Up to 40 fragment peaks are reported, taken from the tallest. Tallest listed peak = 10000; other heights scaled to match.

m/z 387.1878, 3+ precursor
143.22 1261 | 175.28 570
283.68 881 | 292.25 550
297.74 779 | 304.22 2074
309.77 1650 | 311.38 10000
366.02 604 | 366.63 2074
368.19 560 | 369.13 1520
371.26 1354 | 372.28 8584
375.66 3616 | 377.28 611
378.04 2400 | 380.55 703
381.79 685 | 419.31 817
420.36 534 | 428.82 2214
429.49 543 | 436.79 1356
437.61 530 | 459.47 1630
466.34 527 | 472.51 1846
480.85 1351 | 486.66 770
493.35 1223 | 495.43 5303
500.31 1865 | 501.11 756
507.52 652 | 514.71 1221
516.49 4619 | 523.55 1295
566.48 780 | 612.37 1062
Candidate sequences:
1. [Carbamidomethyl]-ITHGQFDER: toss-up, 40%
2. ITH[Carbamidomethyl]GQFDER: long shot, 25%
3. anything else: long shot, 35%
The doubt is over which residue is modified.
Matched peaks (top candidate): a1 at 143.22, y1 at 175.28, y4^2 at 283.68, b5^2 at 297.74, y2 at 304.22, b6^2 at 371.26, y3 at 419.31, b7^2 at 428.82, b4 at 466.34, b8^2 at 493.35, y8^2 at 495.43, y4 at 566.48

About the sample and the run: The sample under study is from Mus musculus. Recorded for this sample: strain: C57BL/6J; material: soleus muscle; treatment: hypergravity. The digesting enzyme was trypsin. Data were collected on LTQ Orbitrap Elite. Expect fragment mass errors of up to 0.5 m/z.